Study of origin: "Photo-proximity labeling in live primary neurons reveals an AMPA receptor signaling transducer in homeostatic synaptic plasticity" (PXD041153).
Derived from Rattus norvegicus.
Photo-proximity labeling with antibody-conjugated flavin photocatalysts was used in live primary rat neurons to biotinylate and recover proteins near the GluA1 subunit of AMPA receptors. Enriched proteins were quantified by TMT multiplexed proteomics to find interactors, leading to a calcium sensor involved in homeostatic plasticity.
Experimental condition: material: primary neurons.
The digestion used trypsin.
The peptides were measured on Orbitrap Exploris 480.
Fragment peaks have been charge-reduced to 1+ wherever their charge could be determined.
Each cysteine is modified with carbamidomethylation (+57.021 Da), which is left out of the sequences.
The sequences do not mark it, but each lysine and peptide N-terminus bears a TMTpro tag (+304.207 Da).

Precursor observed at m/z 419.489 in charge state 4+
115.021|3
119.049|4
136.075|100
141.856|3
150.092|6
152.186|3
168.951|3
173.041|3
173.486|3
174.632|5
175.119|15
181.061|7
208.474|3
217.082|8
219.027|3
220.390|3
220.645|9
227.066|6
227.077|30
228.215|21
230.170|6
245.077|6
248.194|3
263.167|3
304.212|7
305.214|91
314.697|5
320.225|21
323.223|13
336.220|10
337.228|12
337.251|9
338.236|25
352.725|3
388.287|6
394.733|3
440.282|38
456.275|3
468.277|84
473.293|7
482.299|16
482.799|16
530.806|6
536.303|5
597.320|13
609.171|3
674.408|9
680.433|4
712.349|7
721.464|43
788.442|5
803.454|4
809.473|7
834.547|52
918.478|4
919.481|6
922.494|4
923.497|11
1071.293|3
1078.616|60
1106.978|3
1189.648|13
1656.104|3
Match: YEDEINKR (0.99)
Mods: only the fixed ones | Molecular formula: C61[13C]14H121N15[15N]4O23 | Calculated mass: 1673.9234 Da | Share of listed intensity explained: 66% | Precursor neutral mass: 1673.927 Da
What each peak is: 136.075 Imm-Y; 175.119 y1; 217.082 ED-CO internal; 227.066 ED-H2O internal; 245.077 ED internal; 304.212 y2++; 305.214 cleaved tag; 352.725 y3-NH3++; 440.282 a1; 468.277 b1; 473.293 y5-H2O++; 482.299 y5++; 482.799 y5++ iso1; 530.806 y6-H2O++; 597.320 b2; 712.349 b3; 721.464 y3; 834.547 y4; 1078.616 y6; 1189.648 y7-H2O